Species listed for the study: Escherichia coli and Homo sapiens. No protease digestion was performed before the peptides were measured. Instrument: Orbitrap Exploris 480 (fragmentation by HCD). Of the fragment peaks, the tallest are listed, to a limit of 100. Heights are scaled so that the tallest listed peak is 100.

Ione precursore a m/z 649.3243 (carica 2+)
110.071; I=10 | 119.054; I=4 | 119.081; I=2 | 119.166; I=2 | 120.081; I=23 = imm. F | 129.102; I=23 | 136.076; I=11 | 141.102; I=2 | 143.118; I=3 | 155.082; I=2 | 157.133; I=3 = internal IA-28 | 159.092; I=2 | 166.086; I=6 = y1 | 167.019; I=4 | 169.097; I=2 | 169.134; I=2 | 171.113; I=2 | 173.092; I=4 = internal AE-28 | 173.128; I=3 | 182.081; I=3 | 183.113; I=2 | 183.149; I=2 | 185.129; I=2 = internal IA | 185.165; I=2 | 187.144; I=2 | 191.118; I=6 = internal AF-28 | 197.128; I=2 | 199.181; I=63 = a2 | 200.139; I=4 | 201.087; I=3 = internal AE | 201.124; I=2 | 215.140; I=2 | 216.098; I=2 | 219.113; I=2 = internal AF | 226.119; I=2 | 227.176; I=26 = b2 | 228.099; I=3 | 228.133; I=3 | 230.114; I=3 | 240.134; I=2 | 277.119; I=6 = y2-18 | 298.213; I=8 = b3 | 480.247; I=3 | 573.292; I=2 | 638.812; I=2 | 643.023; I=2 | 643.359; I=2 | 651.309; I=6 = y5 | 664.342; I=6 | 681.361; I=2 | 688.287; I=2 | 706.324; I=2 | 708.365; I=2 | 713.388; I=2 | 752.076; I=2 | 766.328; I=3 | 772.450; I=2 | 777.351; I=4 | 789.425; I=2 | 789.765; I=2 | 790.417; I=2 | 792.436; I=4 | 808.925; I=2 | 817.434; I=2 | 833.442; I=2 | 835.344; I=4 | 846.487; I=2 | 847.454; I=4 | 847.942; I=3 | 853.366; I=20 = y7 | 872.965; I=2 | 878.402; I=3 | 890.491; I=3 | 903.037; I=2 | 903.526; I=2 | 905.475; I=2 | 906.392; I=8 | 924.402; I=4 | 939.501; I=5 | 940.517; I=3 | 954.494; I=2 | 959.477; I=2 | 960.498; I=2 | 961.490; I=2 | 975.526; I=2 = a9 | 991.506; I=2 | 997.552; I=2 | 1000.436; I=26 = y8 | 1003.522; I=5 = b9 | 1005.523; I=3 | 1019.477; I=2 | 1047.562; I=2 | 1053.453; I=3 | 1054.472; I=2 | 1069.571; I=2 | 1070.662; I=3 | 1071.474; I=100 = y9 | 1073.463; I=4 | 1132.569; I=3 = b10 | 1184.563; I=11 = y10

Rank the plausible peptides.
IIAFSDRAEEF [very high, 99%]

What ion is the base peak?
The m/z 1071.474 peak is y9, meaning the last 9 residues (AFSDRAEEF), charge 1+.

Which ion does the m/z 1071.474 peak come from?
m/z 1071.474 = y9; the last 9 residues (AFSDRAEEF), charge 1+.

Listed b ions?
b2, b3, b9 and b10.

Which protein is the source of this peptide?
Peroxiredoxin-1 (PRDX1, Q06830, Homo sapiens), residues 56 to 66.